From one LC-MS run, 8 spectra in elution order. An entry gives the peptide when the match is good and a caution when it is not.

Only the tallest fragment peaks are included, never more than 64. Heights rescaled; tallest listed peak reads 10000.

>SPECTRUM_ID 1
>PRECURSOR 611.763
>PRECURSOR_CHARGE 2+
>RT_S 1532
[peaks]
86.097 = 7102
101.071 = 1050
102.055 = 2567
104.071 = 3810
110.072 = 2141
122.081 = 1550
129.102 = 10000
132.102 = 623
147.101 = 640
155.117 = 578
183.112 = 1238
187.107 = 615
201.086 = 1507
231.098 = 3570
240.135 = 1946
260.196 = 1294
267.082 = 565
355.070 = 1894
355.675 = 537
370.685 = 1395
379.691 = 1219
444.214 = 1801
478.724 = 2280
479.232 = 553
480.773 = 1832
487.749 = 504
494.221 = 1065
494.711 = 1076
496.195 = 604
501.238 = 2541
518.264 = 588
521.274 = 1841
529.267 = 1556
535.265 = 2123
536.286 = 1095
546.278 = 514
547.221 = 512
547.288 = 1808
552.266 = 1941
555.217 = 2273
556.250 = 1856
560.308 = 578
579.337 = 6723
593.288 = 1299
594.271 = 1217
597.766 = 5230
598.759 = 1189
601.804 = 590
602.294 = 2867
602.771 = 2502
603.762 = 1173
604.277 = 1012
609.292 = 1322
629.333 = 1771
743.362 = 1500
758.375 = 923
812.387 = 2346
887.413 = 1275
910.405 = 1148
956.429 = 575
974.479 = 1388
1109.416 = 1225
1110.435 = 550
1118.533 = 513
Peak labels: no assignments
Candidate peptides: no confident match

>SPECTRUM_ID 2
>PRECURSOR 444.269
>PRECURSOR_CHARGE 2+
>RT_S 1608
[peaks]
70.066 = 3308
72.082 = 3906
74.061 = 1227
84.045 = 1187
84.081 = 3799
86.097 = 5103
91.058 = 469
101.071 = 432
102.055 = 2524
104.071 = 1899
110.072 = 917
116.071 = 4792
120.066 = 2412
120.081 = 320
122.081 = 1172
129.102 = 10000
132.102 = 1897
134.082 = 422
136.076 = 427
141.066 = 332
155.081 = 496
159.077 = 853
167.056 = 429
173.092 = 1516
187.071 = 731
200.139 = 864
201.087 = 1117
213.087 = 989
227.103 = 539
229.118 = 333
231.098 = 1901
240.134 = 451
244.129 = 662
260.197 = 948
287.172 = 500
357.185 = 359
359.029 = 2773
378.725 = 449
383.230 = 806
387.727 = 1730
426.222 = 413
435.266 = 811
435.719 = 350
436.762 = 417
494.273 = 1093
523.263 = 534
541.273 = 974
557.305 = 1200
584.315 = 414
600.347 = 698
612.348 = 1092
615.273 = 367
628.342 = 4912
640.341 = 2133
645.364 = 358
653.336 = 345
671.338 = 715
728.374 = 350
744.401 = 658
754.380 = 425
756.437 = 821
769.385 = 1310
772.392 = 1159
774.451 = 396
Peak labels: 86.097 L/I immonium, 628.342 b6, 72.082 V immonium, 84.081 K-NH3 immonium, 102.055 E immonium, 132.102 y1, 173.092 a2, 74.061 T immonium, 557.305 b5, 84.045 E-H2O immonium, 201.087 b2, 260.197 y2, 756.437 b7, 435.266 prec-H2O²⁺, 600.347 a6, 378.725 b7²⁺, 357.185 b3
Candidate peptides:
- AERTVAKL: 65%

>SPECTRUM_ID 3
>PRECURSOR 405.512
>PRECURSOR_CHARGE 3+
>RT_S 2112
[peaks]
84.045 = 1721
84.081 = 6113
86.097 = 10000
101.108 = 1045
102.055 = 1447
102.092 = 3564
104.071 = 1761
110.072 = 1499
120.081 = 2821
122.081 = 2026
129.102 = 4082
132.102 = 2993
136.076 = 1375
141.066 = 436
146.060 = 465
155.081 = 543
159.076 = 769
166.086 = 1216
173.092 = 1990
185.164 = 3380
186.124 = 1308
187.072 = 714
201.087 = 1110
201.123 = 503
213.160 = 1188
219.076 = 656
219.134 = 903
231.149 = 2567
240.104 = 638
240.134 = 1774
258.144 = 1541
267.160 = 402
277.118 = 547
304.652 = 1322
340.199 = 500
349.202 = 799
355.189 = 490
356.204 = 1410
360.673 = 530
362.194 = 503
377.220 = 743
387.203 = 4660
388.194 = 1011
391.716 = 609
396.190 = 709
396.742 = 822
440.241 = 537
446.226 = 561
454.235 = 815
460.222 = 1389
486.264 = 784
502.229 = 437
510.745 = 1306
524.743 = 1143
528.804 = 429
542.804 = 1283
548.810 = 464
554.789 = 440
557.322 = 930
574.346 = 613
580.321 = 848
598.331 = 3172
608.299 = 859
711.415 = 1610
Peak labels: no assignments
Candidate peptides: unknown

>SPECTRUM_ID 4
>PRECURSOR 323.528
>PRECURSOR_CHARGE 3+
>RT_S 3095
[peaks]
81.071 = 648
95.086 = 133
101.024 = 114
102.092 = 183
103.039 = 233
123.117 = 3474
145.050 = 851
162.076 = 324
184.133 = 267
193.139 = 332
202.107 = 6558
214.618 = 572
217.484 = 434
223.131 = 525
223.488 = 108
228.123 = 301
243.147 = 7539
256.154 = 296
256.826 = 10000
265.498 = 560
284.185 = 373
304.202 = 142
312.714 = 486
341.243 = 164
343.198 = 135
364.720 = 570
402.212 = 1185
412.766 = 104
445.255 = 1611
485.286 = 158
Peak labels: no assignments
Candidate peptides: unknown

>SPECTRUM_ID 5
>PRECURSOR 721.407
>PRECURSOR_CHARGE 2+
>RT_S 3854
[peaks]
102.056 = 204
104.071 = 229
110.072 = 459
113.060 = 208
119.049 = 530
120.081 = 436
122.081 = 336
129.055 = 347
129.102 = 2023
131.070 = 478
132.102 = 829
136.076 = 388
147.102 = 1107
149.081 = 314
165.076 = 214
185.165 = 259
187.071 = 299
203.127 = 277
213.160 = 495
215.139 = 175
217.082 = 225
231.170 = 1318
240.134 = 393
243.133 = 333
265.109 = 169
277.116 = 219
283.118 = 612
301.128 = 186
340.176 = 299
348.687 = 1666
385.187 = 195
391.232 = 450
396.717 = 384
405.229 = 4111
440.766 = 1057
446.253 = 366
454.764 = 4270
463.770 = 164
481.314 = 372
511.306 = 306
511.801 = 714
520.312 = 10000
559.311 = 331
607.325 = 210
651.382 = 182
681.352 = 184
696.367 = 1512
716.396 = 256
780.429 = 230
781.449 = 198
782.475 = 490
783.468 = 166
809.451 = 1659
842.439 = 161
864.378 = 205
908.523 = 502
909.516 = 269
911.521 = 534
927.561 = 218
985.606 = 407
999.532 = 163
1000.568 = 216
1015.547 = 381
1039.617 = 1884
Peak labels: no assignments
Candidate peptides: unknown

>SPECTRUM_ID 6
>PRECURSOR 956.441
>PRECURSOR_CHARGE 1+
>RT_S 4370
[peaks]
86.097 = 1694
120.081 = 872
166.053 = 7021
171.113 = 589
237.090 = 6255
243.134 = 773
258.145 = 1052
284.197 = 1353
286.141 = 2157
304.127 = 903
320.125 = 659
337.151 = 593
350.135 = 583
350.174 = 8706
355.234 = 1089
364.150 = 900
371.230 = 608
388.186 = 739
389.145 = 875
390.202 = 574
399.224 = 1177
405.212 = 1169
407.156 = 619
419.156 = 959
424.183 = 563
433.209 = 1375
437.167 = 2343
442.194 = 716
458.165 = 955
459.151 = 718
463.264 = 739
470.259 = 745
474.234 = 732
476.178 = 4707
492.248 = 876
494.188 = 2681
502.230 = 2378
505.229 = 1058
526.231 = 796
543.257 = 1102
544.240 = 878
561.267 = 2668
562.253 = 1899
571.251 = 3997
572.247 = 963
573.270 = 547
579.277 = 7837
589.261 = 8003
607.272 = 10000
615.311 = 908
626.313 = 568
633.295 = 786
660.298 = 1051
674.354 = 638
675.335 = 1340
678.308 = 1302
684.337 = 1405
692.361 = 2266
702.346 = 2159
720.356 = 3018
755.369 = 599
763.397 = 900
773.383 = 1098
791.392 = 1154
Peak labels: 607.272 b6, 350.174 y3, 589.261 b6-H2O, 579.277 a6, 166.053 y1, 237.090 y2, 476.178 b5-H2O, 720.356 b7, 494.188 b5, 437.167 b4, 692.361 a7, 702.346 b7-H2O, 286.141 DGI internal, 86.097 L/I immonium, 433.209 FDGI internal, 284.197 GII internal, 399.224 DGII internal, 791.392 b8, 773.383 b8-H2O, 355.234 GIIA internal, 419.156 b4-H2O, 763.397 a8, 120.081 F immonium, 320.125 FDG internal, 407.156 SFDG internal, 171.113 GI internal, 350.135 SFD internal
Candidate peptides:
- SSFDGIIAM[Oxidation]: 95%

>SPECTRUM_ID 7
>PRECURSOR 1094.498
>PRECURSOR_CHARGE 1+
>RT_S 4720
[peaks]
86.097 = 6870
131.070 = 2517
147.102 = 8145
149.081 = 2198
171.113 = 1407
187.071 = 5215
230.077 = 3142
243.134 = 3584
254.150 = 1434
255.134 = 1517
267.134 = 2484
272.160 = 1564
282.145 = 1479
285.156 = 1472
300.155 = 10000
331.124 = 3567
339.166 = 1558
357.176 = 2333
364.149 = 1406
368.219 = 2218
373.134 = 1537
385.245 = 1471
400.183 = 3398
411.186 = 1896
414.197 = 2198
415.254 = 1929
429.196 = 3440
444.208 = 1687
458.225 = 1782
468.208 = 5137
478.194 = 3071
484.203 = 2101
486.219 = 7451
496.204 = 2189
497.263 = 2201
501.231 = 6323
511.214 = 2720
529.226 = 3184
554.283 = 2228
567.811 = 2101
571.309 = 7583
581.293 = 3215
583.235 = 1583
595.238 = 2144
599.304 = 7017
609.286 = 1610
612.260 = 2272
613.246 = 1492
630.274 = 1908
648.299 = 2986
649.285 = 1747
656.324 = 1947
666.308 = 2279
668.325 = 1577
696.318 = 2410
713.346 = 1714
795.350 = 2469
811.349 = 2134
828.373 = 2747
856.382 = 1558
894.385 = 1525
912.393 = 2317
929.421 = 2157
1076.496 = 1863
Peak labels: 300.155 b3, 571.309 a6, 486.219 b5, 599.304 b6, 86.097 L/I immonium, 187.071 b2, 468.208 b5-H2O, 243.134 EI internal, 331.124 NDT internal, 429.196 b4, 400.183 GLND internal, 581.293 b6-H2O, 230.077 ND internal, 478.194 y4-H2O, 648.299 y6-H2O, 828.373 b8, 267.134 y2, 795.350 y7, 696.318 b7-NH3, 912.393 b9-NH3, 666.308 y6, 414.197 EGLN internal, 496.204 y4, 929.421 b9, 811.349 b8-NH3, 1076.496 prec-H2O, 458.225 a5, 649.285 y6-NH3, 713.346 b7, 444.208 LNDT internal, 609.286 y5, 272.160 a3, 285.156 GLN internal, 171.113 GL internal, 364.149 y3-H2O
Candidate peptides:
- GEIEGLNDTF: 99%

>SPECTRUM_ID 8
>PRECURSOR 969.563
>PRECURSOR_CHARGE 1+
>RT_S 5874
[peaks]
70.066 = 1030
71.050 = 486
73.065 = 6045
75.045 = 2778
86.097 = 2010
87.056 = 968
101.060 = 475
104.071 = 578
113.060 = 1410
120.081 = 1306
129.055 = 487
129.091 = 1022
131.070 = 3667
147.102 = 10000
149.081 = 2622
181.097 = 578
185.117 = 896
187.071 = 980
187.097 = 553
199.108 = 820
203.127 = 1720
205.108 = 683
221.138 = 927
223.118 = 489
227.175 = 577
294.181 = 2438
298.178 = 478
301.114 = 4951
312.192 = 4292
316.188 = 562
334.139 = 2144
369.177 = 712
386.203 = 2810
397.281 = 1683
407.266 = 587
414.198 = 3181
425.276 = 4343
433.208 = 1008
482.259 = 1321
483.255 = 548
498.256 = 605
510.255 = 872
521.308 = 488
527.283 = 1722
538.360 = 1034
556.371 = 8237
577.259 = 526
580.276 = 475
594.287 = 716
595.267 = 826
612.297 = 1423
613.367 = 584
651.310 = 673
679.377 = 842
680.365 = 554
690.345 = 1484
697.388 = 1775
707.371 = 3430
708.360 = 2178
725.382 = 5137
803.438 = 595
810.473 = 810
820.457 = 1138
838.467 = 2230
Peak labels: 556.371 y5, 725.382 b7, 301.114 b3, 425.276 LPTI internal, 312.192 LPT internal, 707.371 b7-H2O, 414.198 b4, 386.203 a4, 294.181 LPT-H2O internal, 838.467 b8, 708.360 b7-NH3, 86.097 L/I immonium, 697.388 a7, 612.297 b6, 820.457 b8-H2O, 538.360 y5-H2O, 70.066 P immonium, 187.071 b2, 87.056 N immonium, 595.267 b6-NH3, 810.473 a8, 594.287 b6-H2O, 227.175 y2-H2O
Candidate peptides:
- GENLPTIIL: 99%
Probably mixed in: GEFVFATSL (1+), giving 334.139 b3, 433.208 b4, 580.276 b5, 651.310 b6

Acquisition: The specimen is from Homo sapiens. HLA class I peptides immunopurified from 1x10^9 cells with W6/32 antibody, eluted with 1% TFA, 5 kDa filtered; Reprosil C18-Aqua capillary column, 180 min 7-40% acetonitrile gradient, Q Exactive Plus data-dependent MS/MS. Sample details: strain: HMy2.C1R transfected with HLA-B*40:02; material: B lymphoblastoid cells; extract: HLA class I-bound peptides (W6/32 immunoaffinity, acid elution). No protease was added before measurement. Fragmented using HCD.